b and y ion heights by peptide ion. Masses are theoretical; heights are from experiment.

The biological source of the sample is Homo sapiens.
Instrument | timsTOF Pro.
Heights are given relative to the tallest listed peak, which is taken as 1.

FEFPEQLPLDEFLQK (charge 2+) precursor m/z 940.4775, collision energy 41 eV
891.425 [1.000] (b7),
989.530 [0.833] (y8),
277.118 [0.792] (b2),
424.187 [0.750] (b3),
650.282 [0.625] (b5),
1230.673 [0.458] (y10),
521.239 [0.442] (b4),
778.341 [0.425] (b6),
388.255 [0.400] (y3),
1102.614 [0.392] (y9),
535.324 [0.383] (y4),
779.393 [0.383] (y6),
1216.589 [0.325] (b10),
664.366 [0.225] (y5),
1456.768 [0.208] (y12),
988.477 [0.092] (b8)

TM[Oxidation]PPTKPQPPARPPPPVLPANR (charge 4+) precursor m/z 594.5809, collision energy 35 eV
457.252 [1.000] (y4),
691.407 [0.891] (y13++),
852.489 [0.812] (y16++),
432.259 [0.664] (y8++),
669.404 [0.664] (y6),
249.090 [0.633] (b2),
480.785 [0.602] (y9++),
803.962 [0.586] (y15++),
739.933 [0.570] (y14++),
659.850 [0.523] (b12++),
766.457 [0.500] (y7),
967.060 [0.461] (y18++),
570.336 [0.453] (y5),
1015.587 [0.422] (y19++),
360.199 [0.406] (y3),
642.880 [0.289] (y12++),
1057.615 [0.227] (y10),
289.162 [0.203] (y2),
529.311 [0.203] (y10++),
863.510 [0.203] (y8),
769.391 [0.172] (b7)

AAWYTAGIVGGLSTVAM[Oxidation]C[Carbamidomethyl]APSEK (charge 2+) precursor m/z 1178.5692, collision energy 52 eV
460.240 [1.000] (y4),
329.161 [0.607] (b3),
1196.529 [0.467] (y11),
834.414 [0.444] (b8),
593.272 [0.437] (b5),
691.308 [0.407] (y6),
664.309 [0.400] (b6),
933.483 [0.400] (b9),
1423.656 [0.385] (y14),
492.224 [0.378] (b4),
909.380 [0.341] (y8),
531.277 [0.319] (y5),
1109.497 [0.311] (y10),
1309.613 [0.304] (y12),
838.343 [0.289] (y7),
721.330 [0.156] (b7),
1008.449 [0.074] (y9),
1160.610 [0.074] (b12),
1366.634 [0.074] (y13)

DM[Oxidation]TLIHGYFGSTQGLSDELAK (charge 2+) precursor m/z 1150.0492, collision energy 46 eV
460.277 [1.000] (y4),
960.500 [0.583] (y9),
575.304 [0.558] (y5),
1151.519 [0.525] (b10),
1205.601 [0.492] (y12),
947.429 [0.458] (b8),
477.201 [0.375] (b4),
727.344 [0.350] (b6),
1061.547 [0.300] (y10),
784.366 [0.217] (b7),
1148.579 [0.217] (y11),
590.285 [0.100] (b5),
662.336 [0.083] (y6),
832.441 [0.083] (y8)

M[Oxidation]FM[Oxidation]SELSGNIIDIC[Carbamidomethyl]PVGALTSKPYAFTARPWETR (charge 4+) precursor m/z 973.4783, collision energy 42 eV
1124.597 [1.000] (y20++),
658.221 [0.632] (b5),
1026.537 [0.632] (y18++),
442.146 [0.427] (b3),
1142.486 [0.411] (b10),
295.111 [0.406] (b2),
276.167 [0.362] (y2),
747.878 [0.357] (y12++),
1431.752 [0.341] (y25++),
1076.071 [0.303] (y19++),
1204.613 [0.297] (y21++),
1375.210 [0.297] (y24++),
855.442 [0.286] (y14++),
962.507 [0.281] (y16++),
1029.402 [0.281] (b9),
582.301 [0.270] (y9++),
1318.668 [0.270] (y23++),
458.243 [0.260] (y7++),
688.341 [0.260] (y5),
905.965 [0.260] (y15++),
998.026 [0.238] (y17++),
1163.596 [0.227] (y9),
1261.155 [0.222] (y22++),
529.179 [0.211] (b4),
811.926 [0.200] (y13++),
1370.597 [0.189] (b12),
844.442 [0.157] (y6),
1234.633 [0.130] (y10),
858.337 [0.119] (b7),
1488.774 [0.059] (y26++),
771.305 [0.054] (b6)

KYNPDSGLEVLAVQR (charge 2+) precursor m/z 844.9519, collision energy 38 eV
406.208 [1.000] (b3),
705.320 [0.792] (b6),
618.288 [0.642] (b5),
1216.621 [0.433] (b11),
402.246 [0.375] (y3),
473.283 [0.367] (y4),
1004.468 [0.367] (b9),
503.261 [0.350] (b4),
1283.695 [0.233] (y12),
984.584 [0.225] (y9),
685.436 [0.217] (y6),
1071.616 [0.192] (y10),
1103.537 [0.183] (b10),
1287.658 [0.175] (b12),
814.478 [0.100] (y7)

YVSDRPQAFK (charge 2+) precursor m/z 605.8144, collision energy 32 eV
948.490 [1.000] (y8),
746.431 [0.973] (y6),
621.299 [0.631] (b5),
294.181 [0.585] (y2),
590.330 [0.522] (y5),
917.448 [0.504] (b8),
365.218 [0.441] (y3),
861.458 [0.414] (y7),
846.410 [0.333] (b7),
1064.516 [0.324] (b9),
465.198 [0.288] (b4),
263.139 [0.225] (b2),
350.171 [0.108] (b3),
1047.558 [0.090] (y9)

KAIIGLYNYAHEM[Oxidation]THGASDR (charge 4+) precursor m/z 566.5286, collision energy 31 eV
448.215 [1.000] (y4),
578.744 [0.937] (y10++),
426.307 [0.756] (b4),
321.651 [0.716] (y6++),
483.329 [0.559] (b5),
759.476 [0.559] (b7),
377.178 [0.551] (y3),
372.175 [0.543] (y7++),
752.815 [0.543] (y13++),
614.262 [0.536] (y11++),
890.378 [0.527] (y8),
313.223 [0.504] (b3),
510.214 [0.488] (y9++),
743.343 [0.488] (y7),
890.889 [0.480] (y15++),
596.413 [0.457] (b6),
695.794 [0.441] (y12++),
975.942 [0.409] (y17++),
642.295 [0.283] (y6),
760.882 [0.252] (b13++),
1156.480 [0.244] (y10),
505.237 [0.236] (y5),
1036.583 [0.228] (b9),
873.519 [0.205] (b8),
1107.620 [0.197] (b10),
834.347 [0.189] (y14++),
1019.421 [0.110] (y9)

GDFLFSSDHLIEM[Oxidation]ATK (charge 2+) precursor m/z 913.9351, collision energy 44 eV
320.124 [1.000] (b3),
821.444 [0.967] (y7),
708.360 [0.851] (y6),
1247.594 [0.802] (y11),
958.503 [0.793] (y8),
466.233 [0.661] (y4),
433.208 [0.636] (b4),
595.276 [0.628] (y5),
248.160 [0.611] (y2),
869.368 [0.595] (b8),
319.198 [0.529] (y3),
1508.673 [0.438] (b13),
580.277 [0.421] (b5),
1361.637 [0.372] (b12),
1006.427 [0.331] (b9),
1073.530 [0.306] (y9),
1394.662 [0.256] (y12),
1119.510 [0.248] (b10),
1579.710 [0.240] (b14),
667.309 [0.231] (b6),
1680.757 [0.207] (b15),
754.341 [0.190] (b7),
1160.562 [0.107] (y10),
1232.595 [0.091] (b11)

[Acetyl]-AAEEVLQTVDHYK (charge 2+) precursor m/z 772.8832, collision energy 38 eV
542.246 [1.000] (b5),
762.378 [0.822] (y6),
443.177 [0.775] (b4),
314.135 [0.561] (b3),
447.235 [0.477] (y3),
310.176 [0.369] (y2),
1003.521 [0.356] (y8),
562.262 [0.349] (y4),
655.330 [0.315] (b6),
890.437 [0.242] (y7),
884.436 [0.221] (b8),
1231.632 [0.178] (y10),
661.330 [0.128] (y5),
1102.589 [0.077] (y9),
1235.590 [0.077] (b11),
1360.674 [0.037] (y11)

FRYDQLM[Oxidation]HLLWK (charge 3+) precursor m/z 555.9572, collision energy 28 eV
554.256 [1.000] (b8++),
710.326 [0.679] (b5),
542.802 [0.642] (y8++),
823.410 [0.613] (b6),
667.340 [0.585] (b10++),
696.419 [0.566] (y5),
446.276 [0.557] (y3),
559.360 [0.547] (y4),
582.267 [0.500] (b4),
333.192 [0.490] (y2),
610.798 [0.490] (b9++),
843.455 [0.443] (y6),
1107.504 [0.387] (b8),
970.445 [0.321] (b7)

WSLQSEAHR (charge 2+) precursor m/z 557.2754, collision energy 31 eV
599.290 [1.000] (y5),
727.348 [0.727] (y6),
840.432 [0.536] (y7),
927.464 [0.435] (y8),
383.215 [0.313] (y3),
512.258 [0.220] (y4),
274.119 [0.169] (b2),
312.178 [0.120] (y2),
602.293 [0.055] (b5),
387.203 [0.032] (b3),
515.261 [0.016] (b4),
939.432 [0.015] (b8)

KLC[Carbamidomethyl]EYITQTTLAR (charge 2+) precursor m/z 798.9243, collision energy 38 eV
903.526 [1.000] (y8),
790.442 [0.879] (y7),
1238.609 [0.697] (b10),
1137.561 [0.636] (b9),
1066.589 [0.606] (y9),
689.394 [0.565] (y6),
1195.632 [0.515] (y10),
1468.746 [0.505] (y12),
402.217 [0.465] (b3),
561.336 [0.444] (y5),
531.260 [0.364] (b4),
807.407 [0.344] (b6),
1355.662 [0.283] (y11),
908.455 [0.212] (b7),
460.288 [0.131] (y4),
694.323 [0.101] (b5)